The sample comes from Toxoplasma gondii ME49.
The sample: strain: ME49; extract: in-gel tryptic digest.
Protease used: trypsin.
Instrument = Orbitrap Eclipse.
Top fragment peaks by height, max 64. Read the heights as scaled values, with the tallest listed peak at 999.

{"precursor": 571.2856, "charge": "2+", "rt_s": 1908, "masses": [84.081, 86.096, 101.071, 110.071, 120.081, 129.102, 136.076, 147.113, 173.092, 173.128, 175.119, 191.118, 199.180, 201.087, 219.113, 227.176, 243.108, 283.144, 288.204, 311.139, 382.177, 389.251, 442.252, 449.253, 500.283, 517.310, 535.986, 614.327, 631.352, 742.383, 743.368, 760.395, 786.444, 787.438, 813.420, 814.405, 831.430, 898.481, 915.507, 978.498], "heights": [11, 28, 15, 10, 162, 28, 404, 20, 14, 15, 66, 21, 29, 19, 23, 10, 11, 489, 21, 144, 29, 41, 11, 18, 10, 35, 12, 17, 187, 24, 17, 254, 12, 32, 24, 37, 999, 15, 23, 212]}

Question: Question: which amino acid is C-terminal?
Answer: R, arginine.

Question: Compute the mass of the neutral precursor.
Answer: It comes to 1140.557 Da, via (m/z − 1.00728) × 2.

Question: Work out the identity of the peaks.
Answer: Imm-L/I (86.096) | Imm-Q (101.071) | Imm-F (120.081) | Imm-Y (136.076) | int AE-CO (173.092) | y(1) (175.119) | int FA-CO (191.118) | int AE (201.087) | int FA (219.113) | int NQ (243.108) | a(2) (283.144) | y(2) (288.204) | b(2) (311.139) | b(3) (382.177) | y(3) (389.251) | y(4)-NH3 (500.283) | y(4) (517.310) | y(5)-NH3 (614.327) | y(5) (631.352) | y(6)-H2O (742.383) | y(6)-NH3 (743.368) | y(6) (760.395) | y(7)-H2O (813.420) | y(7)-NH3 (814.405) | y(7) (831.430) | y(8) (978.498)

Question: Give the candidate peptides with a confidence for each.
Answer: YFAENQTIR (99%)

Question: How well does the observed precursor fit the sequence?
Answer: The mass error is +0.2 ppm, as the calculated m/z is 571.2855.

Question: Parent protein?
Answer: Inosine-5'-monophosphate dehydrogenase (Q4VRV8), residues 466 to 474.

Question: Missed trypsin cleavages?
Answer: No missed sites.

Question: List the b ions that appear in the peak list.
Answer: b2 and b3.